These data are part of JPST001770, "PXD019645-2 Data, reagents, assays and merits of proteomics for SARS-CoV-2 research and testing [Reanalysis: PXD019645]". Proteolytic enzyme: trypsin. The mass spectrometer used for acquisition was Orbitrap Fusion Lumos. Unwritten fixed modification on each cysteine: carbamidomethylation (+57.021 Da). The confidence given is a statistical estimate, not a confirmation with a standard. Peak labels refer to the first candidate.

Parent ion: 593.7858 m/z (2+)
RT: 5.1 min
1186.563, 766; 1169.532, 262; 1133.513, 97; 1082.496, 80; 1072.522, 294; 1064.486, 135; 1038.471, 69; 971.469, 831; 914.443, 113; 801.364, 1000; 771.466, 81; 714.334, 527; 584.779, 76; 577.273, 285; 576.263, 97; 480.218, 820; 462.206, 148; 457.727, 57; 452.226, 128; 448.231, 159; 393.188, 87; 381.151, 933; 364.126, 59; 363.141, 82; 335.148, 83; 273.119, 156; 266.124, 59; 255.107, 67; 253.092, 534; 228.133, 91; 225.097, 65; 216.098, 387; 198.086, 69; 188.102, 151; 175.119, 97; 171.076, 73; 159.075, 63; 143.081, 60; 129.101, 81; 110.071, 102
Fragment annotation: 110.071 -> immonium H, 159.075 -> int TG, 175.119 -> y1, 188.102 -> a2, 198.086 -> b2-H2O, 216.098 -> b2, 225.097 -> int SH, 255.107 -> b3-H2O, 273.119 -> b3, 335.148 -> y2, 448.231 -> y3, 457.727 -> y7^2, 577.273 -> y4, 584.779 -> parent-H2O^2, 714.334 -> y5, 801.364 -> y6, 914.443 -> y7, 971.469 -> y8, 1072.522 -> y9, 1186.563 -> parent
Likeliest peptide: NTGLSHELCR
ID confidence: high, 99%
PTMs: only the fixed ones | Elemental formula: C47H79N17O17S | Theoretical neutral mass: 1185.5561 Da | Share of listed intensity explained: 57% | Bond coverage: 9 of 9 | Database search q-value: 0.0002 | Residues whose order the peaks leave open: none